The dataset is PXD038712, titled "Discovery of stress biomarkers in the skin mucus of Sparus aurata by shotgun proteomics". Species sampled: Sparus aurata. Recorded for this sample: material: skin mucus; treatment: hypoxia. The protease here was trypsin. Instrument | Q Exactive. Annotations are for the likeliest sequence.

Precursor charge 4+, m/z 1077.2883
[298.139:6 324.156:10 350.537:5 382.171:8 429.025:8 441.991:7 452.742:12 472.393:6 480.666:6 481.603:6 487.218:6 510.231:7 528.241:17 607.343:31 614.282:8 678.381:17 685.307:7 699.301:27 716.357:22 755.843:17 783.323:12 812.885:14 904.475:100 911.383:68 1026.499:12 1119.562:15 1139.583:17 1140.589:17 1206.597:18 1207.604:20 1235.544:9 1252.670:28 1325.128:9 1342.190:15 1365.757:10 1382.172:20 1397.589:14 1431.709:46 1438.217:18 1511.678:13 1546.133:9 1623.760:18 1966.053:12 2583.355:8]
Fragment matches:
| m/z | ion |
|---|---|
| 607.34 | y(5) |
| 678.38 | y(6) +A |
| 904.48 | y(8) +PE |
| 452.74 | y(8)++ |
| 1119.56 | y(10) +SQ |
| 1206.60 | y(11) +S |
| 1431.71 | y(13) +PQ |
| 716.36 | y(13)++ |
| 1342.19 | y(25)++ |
| 783.32 | b(7) |
| 911.38 | b(9) +GA |
| 1397.59 | b(13) |
| 699.30 | b(13)++ |
| 755.84 | b(14)++ +L |
| 1623.76 | b(15) +L |
| 1325.13 | b(25)++ |
| 1438.22 | b(27)++ +LL |
| 298.14 | internal-PEA |
| 324.16 | internal-PPE |
| 487.22 | internal-PPEY |
| 528.24 | internal-PQSSQ |
| 1207.60 | y(11) M+1 |
Matches:
1. TETAHQDGAPPEYLLPGSSERPLMALLPQSSQPEAPSYLK | 90%
Modified residues: none
Matched intensity: 69%
Cleavages seen: 12 of 39
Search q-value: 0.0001
Taxon: Sparus aurata